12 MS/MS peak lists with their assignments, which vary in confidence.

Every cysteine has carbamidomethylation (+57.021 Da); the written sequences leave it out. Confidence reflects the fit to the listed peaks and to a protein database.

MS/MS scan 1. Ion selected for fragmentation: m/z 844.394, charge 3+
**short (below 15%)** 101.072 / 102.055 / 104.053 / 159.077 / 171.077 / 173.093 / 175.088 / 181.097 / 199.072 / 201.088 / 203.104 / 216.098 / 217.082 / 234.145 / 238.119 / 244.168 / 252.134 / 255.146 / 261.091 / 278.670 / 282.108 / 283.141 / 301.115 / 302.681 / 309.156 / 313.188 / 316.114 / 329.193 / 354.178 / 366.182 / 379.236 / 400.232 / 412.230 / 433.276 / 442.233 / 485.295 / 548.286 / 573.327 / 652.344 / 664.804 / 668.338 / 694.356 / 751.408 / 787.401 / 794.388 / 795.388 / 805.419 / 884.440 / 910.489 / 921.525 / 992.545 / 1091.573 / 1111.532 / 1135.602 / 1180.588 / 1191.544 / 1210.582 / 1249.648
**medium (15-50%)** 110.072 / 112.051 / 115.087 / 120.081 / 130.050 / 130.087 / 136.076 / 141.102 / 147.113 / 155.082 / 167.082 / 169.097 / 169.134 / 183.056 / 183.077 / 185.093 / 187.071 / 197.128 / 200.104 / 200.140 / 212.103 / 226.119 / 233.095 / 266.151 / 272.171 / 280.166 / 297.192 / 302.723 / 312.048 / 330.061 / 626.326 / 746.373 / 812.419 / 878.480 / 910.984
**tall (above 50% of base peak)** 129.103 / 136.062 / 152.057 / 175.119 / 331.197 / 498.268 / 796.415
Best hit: [Acetyl]-SADNTT[Phospho]PVTTTAGGEKPAHLEPSK (moderate); alternatively [Acetyl]-SADNT[Phospho]TPVTTTAGGEKPAHLEPSK (very low)
The fragments leave the site open.
Protein: Protein-lysine N-methyltransferase EFM4 (EFM4, Q7RWU0)
Marked peaks under the best match:
- 147.113: y1
- 234.145: y2
- 331.197: y3
- 573.327: y5
- 878.480: y8
- 1135.602: y10
- 1249.648: y12
- 812.419: y16++
- 910.489: y18++
- 130.050: b1
- 201.088: b2
- 316.114: b3
- 129.103: y1-H2O
- 130.087: y1-NH3
- 313.188: y3-H2O
- 442.233: y4-H2O
- 652.344: y13-NH3++
- 183.077: b2-H2O
- 102.055: a1
- 173.093: a2
- 297.192: internal-KPA
- 301.115: internal-ADN
- 548.286: internal-PAHLE
- 110.072: imm(H)
- 910.984: y18++ isotope

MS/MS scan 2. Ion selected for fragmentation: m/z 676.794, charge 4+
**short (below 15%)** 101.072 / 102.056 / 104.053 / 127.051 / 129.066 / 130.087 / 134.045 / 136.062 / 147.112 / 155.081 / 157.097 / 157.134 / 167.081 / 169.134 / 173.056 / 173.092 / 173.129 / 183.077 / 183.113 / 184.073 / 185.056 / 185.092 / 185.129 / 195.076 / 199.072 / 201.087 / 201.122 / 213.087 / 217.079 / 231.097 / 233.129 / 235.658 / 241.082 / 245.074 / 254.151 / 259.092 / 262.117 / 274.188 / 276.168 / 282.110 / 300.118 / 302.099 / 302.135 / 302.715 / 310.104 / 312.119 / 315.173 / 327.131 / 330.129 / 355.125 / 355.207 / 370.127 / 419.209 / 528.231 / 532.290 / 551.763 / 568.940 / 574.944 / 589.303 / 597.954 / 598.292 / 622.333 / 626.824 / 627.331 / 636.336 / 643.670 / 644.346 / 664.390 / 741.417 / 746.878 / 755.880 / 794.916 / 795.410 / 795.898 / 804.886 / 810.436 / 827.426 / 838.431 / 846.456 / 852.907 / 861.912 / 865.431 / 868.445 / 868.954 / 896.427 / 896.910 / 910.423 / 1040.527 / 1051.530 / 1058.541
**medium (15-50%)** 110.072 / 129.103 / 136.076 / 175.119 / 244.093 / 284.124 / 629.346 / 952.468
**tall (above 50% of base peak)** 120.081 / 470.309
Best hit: AGDEEEALS[Phospho]PDSLDHGSSYGHPVVR (moderate); alternatively AGDEEEALSPDS[Phospho]LDHGSSYGHPVVR (very low)
The fragments leave the site open.
Protein: PAP2 domain-containing protein (NCU02755, Q7SCX9)
Marked peaks under the best match:
- 175.119: y1
- 274.188: y2
- 470.309: y4
- 235.658: y4++
- 664.390: y6
- 1058.541: y10
- 755.880: y14++
- 861.912: y16++
- 574.944: y16+++
- 129.066: b2
- 244.093: b3
- 1040.527: y10-H2O
- 589.303: y11-H2O++
- 852.907: y16-H2O++
- 896.427: y17-H3PO4++
- 355.125: b4-H2O
- 101.072: a2
- 282.110: internal-PDS-H2O
- 300.118: internal-PDS
- 302.099: internal-GDE
- 312.119: internal-EEA-H2O
- 330.129: internal-EEA
- 528.231: internal-PDSLD
- 102.056: imm(E)
- 110.072: imm(H)
- 136.076: imm(Y)

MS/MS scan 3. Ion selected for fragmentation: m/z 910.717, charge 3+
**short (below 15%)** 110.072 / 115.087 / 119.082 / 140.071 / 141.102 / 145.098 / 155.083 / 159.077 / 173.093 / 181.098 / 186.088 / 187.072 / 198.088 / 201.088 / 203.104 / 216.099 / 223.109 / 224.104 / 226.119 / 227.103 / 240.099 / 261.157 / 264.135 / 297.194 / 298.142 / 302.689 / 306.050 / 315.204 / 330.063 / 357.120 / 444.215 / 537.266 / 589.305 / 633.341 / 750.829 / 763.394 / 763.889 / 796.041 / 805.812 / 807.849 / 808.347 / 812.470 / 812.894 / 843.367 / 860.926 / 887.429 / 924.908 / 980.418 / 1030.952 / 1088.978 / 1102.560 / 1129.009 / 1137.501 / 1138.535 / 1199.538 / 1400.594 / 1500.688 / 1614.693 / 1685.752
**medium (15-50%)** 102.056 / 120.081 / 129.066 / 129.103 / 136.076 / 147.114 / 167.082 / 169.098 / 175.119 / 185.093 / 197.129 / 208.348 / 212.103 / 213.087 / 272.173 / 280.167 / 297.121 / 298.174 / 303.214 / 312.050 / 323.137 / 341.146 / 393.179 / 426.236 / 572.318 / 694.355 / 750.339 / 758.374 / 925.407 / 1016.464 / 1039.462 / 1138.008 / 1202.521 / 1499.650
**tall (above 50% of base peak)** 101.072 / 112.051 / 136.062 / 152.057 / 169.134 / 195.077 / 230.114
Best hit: ETQPVTQYADVS[Phospho]EGEEEGEGPDRK (very high)
Chemical formula: C109H169N30O50P
Intensity explained: 38%
Bond coverage: 7 of 23
Protein: WD repeat protein (NCU06489, Q7RYI5)
Marked peaks:
- 147.114: y1
- 303.214: y2
- 572.318: y5
- 758.374: y7
- 887.429: y8
- 444.215: y8++
- 1016.464: y9
- 1202.521: y11
- 129.103: y1-H2O
- 1400.594: y13-H3PO4
- 1499.650: y14-H3PO4
- 750.339: y14-H3PO4++
- 1614.693: y15-H3PO4
- 807.849: y15-H3PO4++
- 1685.752: y16-H3PO4
- 843.367: y16-H3PO4++
- 924.908: y17-H3PO4++
- 1039.462: y19-H3PO4++
- 1088.978: y20-H3PO4++
- 1137.501: y21-H3PO4++
- 213.087: b2-H2O
- 341.146: b3-H2O
- 537.266: b5-H2O
- 102.056: a1
- 203.104: a2
- 280.167: internal-PVT-H2O
- 298.174: internal-PVT
- 393.179: internal-TQY
- 426.236: internal-TQPV
- 101.072: imm(Q)
- 136.076: imm(Y)
- 808.347: y15-H3PO4++ isotope
- 1138.008: y21-H3PO4++ isotope

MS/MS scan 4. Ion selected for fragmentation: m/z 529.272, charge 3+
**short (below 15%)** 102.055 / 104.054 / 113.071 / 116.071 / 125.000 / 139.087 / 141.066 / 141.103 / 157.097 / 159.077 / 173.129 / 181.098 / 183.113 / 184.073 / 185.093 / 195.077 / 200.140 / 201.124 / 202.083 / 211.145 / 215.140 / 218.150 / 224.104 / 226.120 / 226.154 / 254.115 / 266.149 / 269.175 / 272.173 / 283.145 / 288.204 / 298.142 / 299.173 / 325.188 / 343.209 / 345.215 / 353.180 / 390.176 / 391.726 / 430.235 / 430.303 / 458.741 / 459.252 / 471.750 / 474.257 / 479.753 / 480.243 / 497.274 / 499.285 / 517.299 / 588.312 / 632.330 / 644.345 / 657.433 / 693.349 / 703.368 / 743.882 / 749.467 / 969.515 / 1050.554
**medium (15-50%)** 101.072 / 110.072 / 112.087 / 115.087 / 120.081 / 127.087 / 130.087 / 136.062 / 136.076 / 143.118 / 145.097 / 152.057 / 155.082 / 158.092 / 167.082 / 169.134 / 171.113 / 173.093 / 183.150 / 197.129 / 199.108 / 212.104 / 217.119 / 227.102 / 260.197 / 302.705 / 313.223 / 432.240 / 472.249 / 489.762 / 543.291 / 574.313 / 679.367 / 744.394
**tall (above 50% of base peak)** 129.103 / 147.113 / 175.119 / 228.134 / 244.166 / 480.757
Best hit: LGGLPGGPGS[Phospho]PVTATPK (very high)
Chemical formula: C67H113N18O24P
Intensity explained: 25%
Bond coverage: 6 of 16
Protein: mitogen-activated protein kinase kinase (os-5, V5IQK3)
Marked peaks:
- 147.113: y1
- 244.166: y2
- 345.215: y3
- 517.299: y5
- 171.113: b2
- 228.134: b3
- 129.103: y1-H2O
- 130.087: y1-NH3
- 226.154: y2-H2O
- 499.285: y5-H2O
- 391.726: y8-H3PO4++
- 497.274: y11-H3PO4++
- 1050.554: y12-H3PO4
- 574.313: y13-H3PO4++
- 143.118: a2
- 200.140: a3

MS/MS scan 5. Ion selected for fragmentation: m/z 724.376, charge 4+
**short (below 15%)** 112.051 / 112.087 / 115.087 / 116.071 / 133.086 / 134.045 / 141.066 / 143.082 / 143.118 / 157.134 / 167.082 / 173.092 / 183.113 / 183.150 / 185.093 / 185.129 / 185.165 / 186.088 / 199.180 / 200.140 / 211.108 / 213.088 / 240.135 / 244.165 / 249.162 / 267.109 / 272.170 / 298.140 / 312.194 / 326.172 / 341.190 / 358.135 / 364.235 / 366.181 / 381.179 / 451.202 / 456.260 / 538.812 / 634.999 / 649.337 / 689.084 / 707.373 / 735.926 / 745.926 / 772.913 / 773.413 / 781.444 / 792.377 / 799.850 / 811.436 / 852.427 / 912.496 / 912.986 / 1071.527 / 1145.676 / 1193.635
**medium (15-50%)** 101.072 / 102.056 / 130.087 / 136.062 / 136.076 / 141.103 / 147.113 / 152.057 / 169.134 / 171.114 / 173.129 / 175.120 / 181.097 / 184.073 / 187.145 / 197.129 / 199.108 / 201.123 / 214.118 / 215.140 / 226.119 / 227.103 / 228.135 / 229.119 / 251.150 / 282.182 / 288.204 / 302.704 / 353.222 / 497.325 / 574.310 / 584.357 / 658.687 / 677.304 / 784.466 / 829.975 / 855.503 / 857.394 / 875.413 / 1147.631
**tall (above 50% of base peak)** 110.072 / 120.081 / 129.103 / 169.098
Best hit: IRT[Phospho]PEPTPVPTLVHEPPAAGQEPPRK (high)
Chemical formula: C126H205N36O40P
Intensity explained: 26%
Bond coverage: 9 of 25
Protein: PHD finger and BAH domain-containing protein (NCU07412, Q7S1G1)
Marked peaks:
- 147.113: y1
- 497.325: y4
- 249.162: y4++
- 811.436: y7
- 1147.631: y11
- 574.310: y11++
- 707.373: y13++
- 912.496: y17++
- 451.202: b3
- 677.304: b5
- 875.413: b7
- 1071.527: b9
- 129.103: y1-H2O
- 130.087: y1-NH3
- 857.394: b7-H2O
- 101.072: imm(Q)
- 102.056: imm(E)
- 110.072: imm(H)
- 112.087: imm(R-NH3)

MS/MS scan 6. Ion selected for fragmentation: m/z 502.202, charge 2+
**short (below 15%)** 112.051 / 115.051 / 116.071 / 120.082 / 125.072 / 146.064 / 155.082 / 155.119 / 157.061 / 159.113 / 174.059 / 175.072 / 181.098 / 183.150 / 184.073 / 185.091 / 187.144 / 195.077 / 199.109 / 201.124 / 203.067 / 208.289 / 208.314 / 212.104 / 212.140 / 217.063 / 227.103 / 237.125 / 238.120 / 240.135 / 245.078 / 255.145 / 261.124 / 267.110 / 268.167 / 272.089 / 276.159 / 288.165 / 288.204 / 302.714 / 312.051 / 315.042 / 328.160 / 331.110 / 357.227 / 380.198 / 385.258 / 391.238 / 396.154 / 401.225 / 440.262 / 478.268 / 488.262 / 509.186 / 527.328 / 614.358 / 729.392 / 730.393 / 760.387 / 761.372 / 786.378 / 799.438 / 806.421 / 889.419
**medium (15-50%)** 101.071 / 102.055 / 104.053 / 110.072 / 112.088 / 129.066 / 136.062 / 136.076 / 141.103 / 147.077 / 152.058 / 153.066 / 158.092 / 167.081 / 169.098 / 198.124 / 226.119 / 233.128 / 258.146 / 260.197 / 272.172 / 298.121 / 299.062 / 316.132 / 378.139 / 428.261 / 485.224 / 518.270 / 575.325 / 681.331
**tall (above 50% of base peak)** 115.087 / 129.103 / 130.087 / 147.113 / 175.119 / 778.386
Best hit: M[Oxidation]S[Phospho]NPSMIK (very high)
Chemical formula: C37H67N10O16PS2
Intensity explained: 21%
Bond coverage: 6 of 7
Protein: Probable pyridoxal 5'-phosphate synthase subunit pdx-1 (pdx-1, Q9C1K6)
Marked peaks:
- 147.113: y1
- 260.197: y2
- 391.238: y3
- 478.268: y4
- 575.325: y5
- 288.165: y5++
- 315.042: b2
- 129.103: y1-H2O
- 130.087: y1-NH3
- 217.063: b2-H3PO4
- 331.110: b3-H3PO4
- 104.053: imm(M)

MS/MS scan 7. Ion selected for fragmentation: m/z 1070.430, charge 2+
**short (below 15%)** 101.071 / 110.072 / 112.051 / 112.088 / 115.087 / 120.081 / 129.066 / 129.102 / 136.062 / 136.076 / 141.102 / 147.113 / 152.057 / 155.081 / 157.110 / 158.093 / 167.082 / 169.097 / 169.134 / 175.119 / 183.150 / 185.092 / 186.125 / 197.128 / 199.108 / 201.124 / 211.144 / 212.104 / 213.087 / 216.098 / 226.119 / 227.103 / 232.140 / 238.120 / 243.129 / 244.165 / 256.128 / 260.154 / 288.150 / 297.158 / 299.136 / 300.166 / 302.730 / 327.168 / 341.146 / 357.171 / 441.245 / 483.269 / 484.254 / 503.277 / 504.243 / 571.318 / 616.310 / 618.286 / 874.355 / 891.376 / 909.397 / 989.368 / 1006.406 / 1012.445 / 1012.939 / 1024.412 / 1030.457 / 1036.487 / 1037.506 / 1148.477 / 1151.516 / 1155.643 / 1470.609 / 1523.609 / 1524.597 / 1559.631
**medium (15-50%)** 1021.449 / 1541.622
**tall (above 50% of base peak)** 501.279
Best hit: RMS[Phospho]FNTGDDAAMFDPSAAR (very high)
Chemical formula: C85H131N26O33PS2
Intensity explained: 73%
Bond coverage: 6 of 18
Protein: Rho guanyl nucleotide exchange factor (rgf3, V5IQ08)
Marked peaks:
- 175.119: y1
- 501.279: y5
- 616.310: y6
- 1036.487: y10
- 1151.516: y11
- 288.150: b2
- 989.368: b8
- 157.110: y1-H2O
- 158.093: y1-NH3
- 300.166: y3-NH3
- 483.269: y5-H2O
- 484.254: y5-NH3
- 357.171: b3-H3PO4
- 504.243: b4-H3PO4
- 618.286: b5-H3PO4
- 891.376: b8-H3PO4
- 1006.406: b9-H3PO4
- 1148.477: b11-H3PO4
- 1541.622: b14-H3PO4
- 260.154: a2
- 1021.449: prec-H3PO4++
- 167.082: internal-PS-H2O
- 185.092: internal-PS
- 213.087: internal-DP
- 216.098: internal-NT
- 238.120: internal-PSA-H2O
- 256.128: internal-PSA
- 327.168: internal-PSAA
- 112.088: imm(R-NH3)
- 120.081: imm(F)

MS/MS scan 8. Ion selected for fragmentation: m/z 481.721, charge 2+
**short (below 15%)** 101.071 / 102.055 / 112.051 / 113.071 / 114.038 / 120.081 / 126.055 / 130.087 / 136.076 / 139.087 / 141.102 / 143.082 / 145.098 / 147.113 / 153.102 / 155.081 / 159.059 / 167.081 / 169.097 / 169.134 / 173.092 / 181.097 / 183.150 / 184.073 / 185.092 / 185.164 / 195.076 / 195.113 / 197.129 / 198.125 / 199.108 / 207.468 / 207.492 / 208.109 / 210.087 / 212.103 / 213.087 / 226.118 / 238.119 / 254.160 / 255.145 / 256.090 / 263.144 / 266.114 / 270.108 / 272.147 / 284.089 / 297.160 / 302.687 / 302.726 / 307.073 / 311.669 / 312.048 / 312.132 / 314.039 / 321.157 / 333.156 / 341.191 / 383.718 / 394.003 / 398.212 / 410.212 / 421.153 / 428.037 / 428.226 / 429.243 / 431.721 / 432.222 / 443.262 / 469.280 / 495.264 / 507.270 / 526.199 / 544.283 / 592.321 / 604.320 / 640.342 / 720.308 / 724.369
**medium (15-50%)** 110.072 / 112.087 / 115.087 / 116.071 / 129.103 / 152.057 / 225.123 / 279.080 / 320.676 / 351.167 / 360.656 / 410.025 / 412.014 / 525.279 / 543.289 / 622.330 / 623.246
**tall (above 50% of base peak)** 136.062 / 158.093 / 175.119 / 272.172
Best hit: [Acetyl]-SLPPSS[Phospho]PR (high); alternatively [Acetyl]-SLPPS[Phospho]SPR (very low)
The fragments leave the site open.
Chemical formula: C38H64N11O16P
Intensity explained: 35%
Bond coverage: 5 of 7
Protein: Mob1 family protein (mob1-2, Q7S9M7)
Marked peaks under the best match:
- 175.119: y1
- 272.172: y2
- 526.199: y4
- 623.246: y5
- 312.132: y5++
- 720.308: y6
- 360.656: y6++
- 158.093: y1-NH3
- 254.160: y2-H2O
- 255.145: y2-NH3
- 341.191: y3-H3PO4
- 421.153: y3-H2O
- 428.226: y4-H3PO4
- 525.279: y5-H3PO4
- 263.144: y5-H3PO4++
- 622.330: y6-H3PO4
- 311.669: y6-H3PO4++
- 225.123: b2-H2O
- 102.055: a1
- 112.087: imm(R-NH3)

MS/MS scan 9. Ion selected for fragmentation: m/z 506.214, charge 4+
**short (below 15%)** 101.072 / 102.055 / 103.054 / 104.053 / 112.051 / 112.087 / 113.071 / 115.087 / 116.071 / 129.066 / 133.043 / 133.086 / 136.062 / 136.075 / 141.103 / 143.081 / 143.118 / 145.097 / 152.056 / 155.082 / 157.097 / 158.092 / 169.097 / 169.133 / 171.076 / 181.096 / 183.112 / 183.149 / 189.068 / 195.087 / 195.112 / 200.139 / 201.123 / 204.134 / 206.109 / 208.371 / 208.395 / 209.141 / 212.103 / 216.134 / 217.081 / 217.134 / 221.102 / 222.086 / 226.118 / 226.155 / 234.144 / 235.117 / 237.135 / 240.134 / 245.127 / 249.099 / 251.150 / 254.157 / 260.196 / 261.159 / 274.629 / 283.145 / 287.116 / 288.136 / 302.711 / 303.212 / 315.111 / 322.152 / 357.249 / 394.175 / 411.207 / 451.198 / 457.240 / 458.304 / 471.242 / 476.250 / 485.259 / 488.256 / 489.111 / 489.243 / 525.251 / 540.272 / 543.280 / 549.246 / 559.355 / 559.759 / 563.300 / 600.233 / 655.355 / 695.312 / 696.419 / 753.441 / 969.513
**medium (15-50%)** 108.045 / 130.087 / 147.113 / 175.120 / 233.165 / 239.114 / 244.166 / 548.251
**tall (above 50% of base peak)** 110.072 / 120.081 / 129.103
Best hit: THT[Phospho]GEKPHACQFPGCSK (very high)
Chemical formula: C81H125N26O29PS2
Intensity explained: 49%
Bond coverage: 8 of 16
Protein: DNA-binding protein cre-1 (cre-1, O59958)
Marked peaks:
- 147.113: y1
- 234.144: y2
- 394.175: y3
- 451.198: y4
- 548.251: y5
- 274.629: y5++
- 695.312: y6
- 239.114: b2
- 600.233: b10++
- 129.103: y1-H2O
- 130.087: y1-NH3
- 216.134: y2-H2O
- 221.102: b2-H2O
- 322.152: b3-H3PO4
- 315.111: internal-PGC
- 101.072: imm(Q)
- 102.055: imm(E)
- 110.072: imm(H)
- 120.081: imm(F)
- 133.043: imm(C(cam))

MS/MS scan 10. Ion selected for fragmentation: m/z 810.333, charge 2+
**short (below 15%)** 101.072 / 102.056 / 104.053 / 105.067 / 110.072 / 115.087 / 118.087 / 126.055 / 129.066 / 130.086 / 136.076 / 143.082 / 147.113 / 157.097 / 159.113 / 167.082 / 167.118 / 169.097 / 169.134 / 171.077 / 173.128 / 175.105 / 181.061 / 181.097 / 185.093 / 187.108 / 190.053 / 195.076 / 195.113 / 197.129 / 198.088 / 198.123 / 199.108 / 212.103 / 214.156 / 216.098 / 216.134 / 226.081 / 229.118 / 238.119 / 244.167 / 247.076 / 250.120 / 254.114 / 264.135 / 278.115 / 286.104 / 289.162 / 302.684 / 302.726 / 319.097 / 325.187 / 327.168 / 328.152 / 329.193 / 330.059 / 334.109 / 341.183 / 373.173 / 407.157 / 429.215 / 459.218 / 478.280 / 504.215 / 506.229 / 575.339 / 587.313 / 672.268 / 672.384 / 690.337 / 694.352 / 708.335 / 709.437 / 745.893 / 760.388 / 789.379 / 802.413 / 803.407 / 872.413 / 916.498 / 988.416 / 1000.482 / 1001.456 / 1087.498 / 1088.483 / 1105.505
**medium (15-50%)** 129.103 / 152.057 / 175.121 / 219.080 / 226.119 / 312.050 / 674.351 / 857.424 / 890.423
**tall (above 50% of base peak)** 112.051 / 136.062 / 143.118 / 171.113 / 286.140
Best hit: GLDMSQTDSKAS[Phospho]GSGV (low); alternatively GLDMSQTDSKASGS[Phospho]GV (low)
The fragments leave the site open.
Protein: MFS alpha-glucoside transporter (NCU08858, Q7S7L9)
Marked peaks under the best match:
- 118.087: y1
- 175.105: y2
- 988.416: y10
- 171.113: b2
- 286.140: b3
- 504.215: b5
- 157.097: y2-H2O
- 459.218: y6-H3PO4
- 587.313: y7-H3PO4
- 674.351: y8-H3PO4
- 789.379: y9-H3PO4
- 890.423: y10-H3PO4
- 1105.505: y12-H3PO4
- 143.118: a2
- 334.109: internal-DMS
- 101.072: imm(Q)
- 104.053: imm(M)

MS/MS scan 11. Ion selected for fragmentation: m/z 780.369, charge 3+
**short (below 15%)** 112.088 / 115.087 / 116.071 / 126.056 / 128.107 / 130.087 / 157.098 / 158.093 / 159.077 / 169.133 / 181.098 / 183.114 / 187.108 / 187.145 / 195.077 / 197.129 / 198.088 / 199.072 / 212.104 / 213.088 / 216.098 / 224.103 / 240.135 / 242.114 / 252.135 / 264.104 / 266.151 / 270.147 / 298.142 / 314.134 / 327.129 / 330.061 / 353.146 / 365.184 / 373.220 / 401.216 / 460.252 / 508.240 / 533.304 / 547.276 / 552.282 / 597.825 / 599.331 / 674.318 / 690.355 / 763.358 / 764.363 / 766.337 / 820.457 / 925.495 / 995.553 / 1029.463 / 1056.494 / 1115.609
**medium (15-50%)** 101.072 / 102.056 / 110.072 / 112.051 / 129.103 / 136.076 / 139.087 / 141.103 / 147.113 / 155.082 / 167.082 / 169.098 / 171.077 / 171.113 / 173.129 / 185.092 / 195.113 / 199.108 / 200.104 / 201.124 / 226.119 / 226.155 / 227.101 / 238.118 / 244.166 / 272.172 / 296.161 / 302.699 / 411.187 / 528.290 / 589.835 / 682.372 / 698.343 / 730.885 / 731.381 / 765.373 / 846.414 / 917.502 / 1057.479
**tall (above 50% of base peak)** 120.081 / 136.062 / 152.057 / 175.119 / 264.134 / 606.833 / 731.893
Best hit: S[Phospho]PPPPTDPEEPPTPSSIGTSIR (moderate); alternatively SPPPPT[Phospho]DPEEPPTPSSIGTSIR (very low)
The fragments leave the site open.
Protein: Serine/threonine protein kinase (stk-46, V5IPB8)
Marked peaks under the best match:
- 175.119: y1
- 533.304: y5
- 820.457: y8
- 917.502: y9
- 1115.609: y11
- 606.833: y12++
- 158.093: y1-NH3
- 597.825: y12-H2O++
- 167.082: b2-H3PO4
- 264.134: b3-H3PO4
- 674.318: b7-H3PO4
- 1029.463: b10-H3PO4
- 296.161: internal-PPT
- 314.134: internal-PTD
- 411.187: internal-PPTD
- 508.240: internal-PPPTD
- 102.056: imm(E)
- 112.088: imm(R-NH3)

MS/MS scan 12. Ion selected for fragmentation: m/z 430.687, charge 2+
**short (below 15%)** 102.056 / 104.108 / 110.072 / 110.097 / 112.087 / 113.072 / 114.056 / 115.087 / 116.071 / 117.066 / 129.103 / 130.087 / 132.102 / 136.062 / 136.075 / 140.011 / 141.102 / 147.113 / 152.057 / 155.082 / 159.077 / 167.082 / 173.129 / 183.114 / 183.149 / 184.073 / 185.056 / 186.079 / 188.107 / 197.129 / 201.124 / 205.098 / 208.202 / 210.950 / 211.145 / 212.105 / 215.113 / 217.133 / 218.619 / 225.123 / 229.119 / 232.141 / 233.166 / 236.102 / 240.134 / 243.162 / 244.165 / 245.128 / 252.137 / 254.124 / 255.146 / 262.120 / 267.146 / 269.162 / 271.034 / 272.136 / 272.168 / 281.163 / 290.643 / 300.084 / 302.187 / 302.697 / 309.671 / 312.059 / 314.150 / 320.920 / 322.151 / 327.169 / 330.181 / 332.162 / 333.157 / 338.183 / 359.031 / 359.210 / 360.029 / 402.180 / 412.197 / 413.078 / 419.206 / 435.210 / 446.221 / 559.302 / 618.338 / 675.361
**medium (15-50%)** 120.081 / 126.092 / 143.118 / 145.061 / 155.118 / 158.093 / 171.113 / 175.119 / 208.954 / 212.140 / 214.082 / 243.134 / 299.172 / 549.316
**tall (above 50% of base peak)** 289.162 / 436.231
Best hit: SGS[Phospho]LFGGR (very high)
Chemical formula: C33H54N11O14P
Intensity explained: 42%
Bond coverage: 6 of 7
Protein: non-specific serine/threonine protein kinase (stk-16, V5IQZ8)
Marked peaks:
- 175.119: y1
- 232.141: y2
- 289.162: y3
- 436.231: y4
- 218.619: y4++
- 549.316: y5
- 145.061: b2
- 312.059: b3
- 158.093: y1-NH3
- 215.113: y2-NH3
- 272.136: y3-NH3
- 419.206: y4-NH3
- 618.338: y6-H3PO4
- 309.671: y6-H3PO4++
- 675.361: y7-H3PO4
- 338.183: y7-H3PO4++
- 214.082: b3-H3PO4
- 327.169: b4-H3PO4
- 117.066: a2
- 205.098: internal-FG
- 262.120: internal-FGG
- 112.087: imm(R-NH3)
- 120.081: imm(F)

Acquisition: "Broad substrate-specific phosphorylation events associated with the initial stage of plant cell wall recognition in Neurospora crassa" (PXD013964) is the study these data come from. Sample from Neurospora crassa. Cleaved with trypsin. The mass spectrometer was Q Exactive.